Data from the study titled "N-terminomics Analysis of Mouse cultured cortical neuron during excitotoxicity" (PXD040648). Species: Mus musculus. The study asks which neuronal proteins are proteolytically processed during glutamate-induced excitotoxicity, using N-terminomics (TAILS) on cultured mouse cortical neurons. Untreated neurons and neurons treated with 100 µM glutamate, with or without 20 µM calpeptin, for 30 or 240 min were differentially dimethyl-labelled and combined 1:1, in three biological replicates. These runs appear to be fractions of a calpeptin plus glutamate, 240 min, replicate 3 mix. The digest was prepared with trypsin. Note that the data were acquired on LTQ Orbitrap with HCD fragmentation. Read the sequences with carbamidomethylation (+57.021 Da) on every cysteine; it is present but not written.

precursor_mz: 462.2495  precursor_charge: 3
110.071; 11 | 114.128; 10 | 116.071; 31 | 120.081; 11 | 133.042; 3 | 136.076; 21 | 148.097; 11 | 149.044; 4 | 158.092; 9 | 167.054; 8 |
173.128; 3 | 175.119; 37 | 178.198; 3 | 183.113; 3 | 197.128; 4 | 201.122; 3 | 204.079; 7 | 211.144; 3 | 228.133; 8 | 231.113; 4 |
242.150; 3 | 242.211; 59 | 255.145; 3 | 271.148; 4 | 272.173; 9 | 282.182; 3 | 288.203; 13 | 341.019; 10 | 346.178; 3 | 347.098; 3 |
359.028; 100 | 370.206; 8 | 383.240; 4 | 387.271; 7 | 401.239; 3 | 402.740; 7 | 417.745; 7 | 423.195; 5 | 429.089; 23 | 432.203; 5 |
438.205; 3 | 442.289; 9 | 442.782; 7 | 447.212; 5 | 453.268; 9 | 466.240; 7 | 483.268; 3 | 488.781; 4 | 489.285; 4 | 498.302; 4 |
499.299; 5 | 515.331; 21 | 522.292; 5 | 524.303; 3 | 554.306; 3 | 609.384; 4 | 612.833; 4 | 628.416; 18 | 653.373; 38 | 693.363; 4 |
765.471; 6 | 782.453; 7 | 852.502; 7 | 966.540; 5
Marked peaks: y1 175.119, a1 116.071, y4 515.331, y5 628.416, Imm-F 120.081, Imm-H 110.071, y1-NH3 158.092, y7-H2O^2 417.745, y7 852.502, y3 387.271, internal SHIQ 466.240, y6 765.471, y8 966.540, y4-NH3 498.302, y6^2 383.240, y10-NH3^2 612.833
Interpretation: [Dimethyl]-DQFNSHIQLVR
Assignment confidence: 90%
Mods: dimethylation on the N-terminus; Monoisotopic mass: 1383.7259 Da; Mass error: +0.6 ppm; Matched intensity: 29%; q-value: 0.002; Protein: RING finger protein 214 (Rnf214, Q8BFU3); Species: Mus musculus; Order not shown by the fragments: D1-F3, L9-V10